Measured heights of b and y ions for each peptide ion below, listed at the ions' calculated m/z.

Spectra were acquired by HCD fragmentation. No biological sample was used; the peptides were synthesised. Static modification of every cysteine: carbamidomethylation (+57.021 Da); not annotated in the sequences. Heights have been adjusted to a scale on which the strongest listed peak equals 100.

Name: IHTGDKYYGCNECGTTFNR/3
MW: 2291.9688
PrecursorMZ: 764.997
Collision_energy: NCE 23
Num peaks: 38
175.119 2 y1
251.150 51 b2
289.162 4 y2
352.198 9 b3
428.193 5 y7^2+
436.230 4 y3
489.738 2 b8^2+
524.246 3 b5
537.278 7 y4
549.735 2 y9^2+
598.264 4 b10^2+
629.751 3 y10^2+
638.326 5 y5
652.341 1 b6
655.285 3 b11^2+
658.261 4 y11^2+
695.347 21 y6
719.806 14 b12^2+
739.793 2 y12^2+
799.822 7 b13^2+
815.405 3 b7
828.333 2 b14^2+
855.378 23 y7
878.856 3 b15^2+
885.372 2 y14^2+
929.380 2 b16^2+
942.886 3 y15^2+
971.396 17 y16^2+
978.468 3 b8
984.420 7 y8
1021.920 100 y17^2+
1035.489 2 b9
1090.450 3 y18^2+
1098.463 5 y9
1195.520 2 b10
1315.515 6 y11
1438.606 2 b12
1478.579 2 y12

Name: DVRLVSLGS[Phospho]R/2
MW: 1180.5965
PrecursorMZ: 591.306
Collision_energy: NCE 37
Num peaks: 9
175.119 66 y1
215.103 84 b2
371.204 92 b3
484.258 31 y8^2+
484.288 33 b4
583.356 72 b5
670.388 100 b6
783.472 90 b7
840.494 20 b8

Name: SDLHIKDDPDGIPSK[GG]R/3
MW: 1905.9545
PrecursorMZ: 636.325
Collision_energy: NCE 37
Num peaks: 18
175.119 6 y1
203.066 2 b2
301.174 13 y4^2+
417.257 3 y2
453.209 22 b4
462.725 3 b8^2+
504.289 12 y3
511.251 1 b9^2+
566.293 12 b5
568.765 1 b10^2+
597.275 4 b11^2+
601.342 100 y4
771.447 11 y6
809.415 3 b7
886.474 4 y7
924.442 8 b8
983.527 4 y8
1193.543 4 b11

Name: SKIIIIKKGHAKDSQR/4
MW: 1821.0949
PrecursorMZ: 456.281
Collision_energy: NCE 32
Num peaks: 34
175.119 10 y1
216.134 33 b2
303.178 2 y2
317.169 10 y5^2+
329.218 13 b3
342.853 3 y9^3+
352.688 13 y6^2+
385.551 8 y10^3+
390.210 24 y3
421.217 8 y7^2+
423.246 14 y11^3+
439.962 8 b12^3+
442.302 17 b4
449.728 24 y8^2+
460.941 38 y12^3+
478.305 3 b13^3+
498.635 57 y13^3+
505.237 41 y4
513.776 62 y9^2+
536.330 100 y14^3+
555.386 16 b5
559.874 3 b10^2+
577.823 68 y10^2+
579.028 8 y15^3+
633.331 13 y5
634.365 63 y11^2+
668.471 5 b6
690.907 71 y12^2+
704.369 13 y6
747.449 13 y13^2+
803.991 3 y14^2+
841.427 3 y7
898.449 10 y8
1026.544 5 y9

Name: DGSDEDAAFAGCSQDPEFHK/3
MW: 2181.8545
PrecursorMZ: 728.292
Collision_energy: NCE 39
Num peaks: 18
147.113 20 y1
173.056 35 b2
260.088 11 b3
284.172 40 y2
375.115 7 b4
431.240 27 y3
494.230 4 y8^2+
504.157 3 b5
560.283 8 y4
602.756 4 y10^2+
657.336 100 y5
690.221 4 b7
772.362 13 y6
900.421 5 y7
987.453 16 y8
1147.484 5 y9
1204.505 15 y10
1275.542 11 y11

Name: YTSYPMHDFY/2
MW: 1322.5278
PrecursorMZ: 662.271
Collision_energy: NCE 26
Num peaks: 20
182.081 15 y1
265.118 52 b2
329.150 5 y2
352.150 7 b3
405.168 8 y6^2+
486.700 3 y7^2+
498.200 4 b8^2+
515.214 2 b4
530.216 2 y8^2+
571.734 2 b9^2+
580.740 3 y9^2+
581.235 20 y4
712.276 5 y5
809.329 100 y6
880.366 1 b7
972.392 21 y7
995.393 4 b8
1059.424 67 y8
1142.461 9 b9
1160.472 18 y9

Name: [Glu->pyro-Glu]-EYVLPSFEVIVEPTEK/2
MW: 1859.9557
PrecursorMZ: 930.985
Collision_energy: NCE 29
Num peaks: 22
147.113 3 y1
275.103 2 b2
276.155 2 y2
374.171 63 b3
377.203 2 y3
474.256 47 y4
487.255 21 b4
584.308 2 b5
603.298 24 y5
671.340 2 b6
687.861 73 y12^2+
702.367 27 y6
744.403 15 y13^2+
815.451 34 y7
914.519 19 y8
947.451 2 b8
1043.562 19 y9
1046.519 2 b9
1190.630 15 y10
1277.662 13 y11
1374.715 100 y12
1487.799 2 y13

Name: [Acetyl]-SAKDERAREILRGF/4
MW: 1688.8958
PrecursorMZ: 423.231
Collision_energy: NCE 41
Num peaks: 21
166.086 25 y1
223.108 14 y2
329.182 5 b3
365.180 2 b6^2+
373.224 15 y9^3+
379.209 16 y3
416.239 100 y10^3+
444.209 28 b4
445.764 6 y7^2+
454.581 18 y11^3+
478.749 7 b8^2+
481.283 24 y8^2+
492.293 52 y4
497.279 21 y12^3+
520.958 24 y13^3+
559.333 3 y9^2+
599.812 13 b10^2+
605.377 24 y5
623.854 5 y10^2+
734.420 16 y6
745.415 3 y12^2+

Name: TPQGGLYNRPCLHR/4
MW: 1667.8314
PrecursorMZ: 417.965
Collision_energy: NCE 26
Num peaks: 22
175.119 9 y1
199.108 5 b2
312.178 8 y2
341.676 2 y5^2+
372.522 11 y8^3+
384.188 2 b4
410.217 4 y9^3+
419.727 7 y6^2+
425.262 4 y3
441.209 12 b5
448.231 4 y11^3+
476.748 76 y7^2+
494.254 1 b9^2+
523.269 9 y13^3+
554.293 8 b6
558.280 100 y8^2+
585.293 2 y4
614.822 6 y9^2+
643.333 6 y10^2+
671.844 19 y11^2+
682.345 7 y5
735.873 8 y12^2+

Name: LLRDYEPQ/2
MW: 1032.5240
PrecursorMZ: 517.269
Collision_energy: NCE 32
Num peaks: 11
147.076 20 y1
227.175 1 b2
244.129 78 y2
383.277 3 b3
395.708 3 b6^2+
444.235 3 b7^2+
498.303 9 b4
661.367 12 b5
790.409 100 b6
807.363 5 y6
920.447 2 y7

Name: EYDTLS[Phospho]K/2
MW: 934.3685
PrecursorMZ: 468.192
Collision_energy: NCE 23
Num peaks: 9
147.113 13 y1
293.113 10 b2
314.111 51 y2
322.139 6 y5^2+
403.670 5 y6^2+
427.195 28 y3
528.243 51 y4
643.270 100 y5
806.333 6 y6

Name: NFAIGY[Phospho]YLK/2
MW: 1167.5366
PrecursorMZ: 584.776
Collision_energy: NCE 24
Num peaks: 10
147.113 6 y1
262.119 66 b2
333.156 77 b3
446.240 11 b4
527.754 4 y8^2+
666.290 10 y4
723.311 100 y5
836.395 69 y6
907.432 78 y7
1054.501 3 y8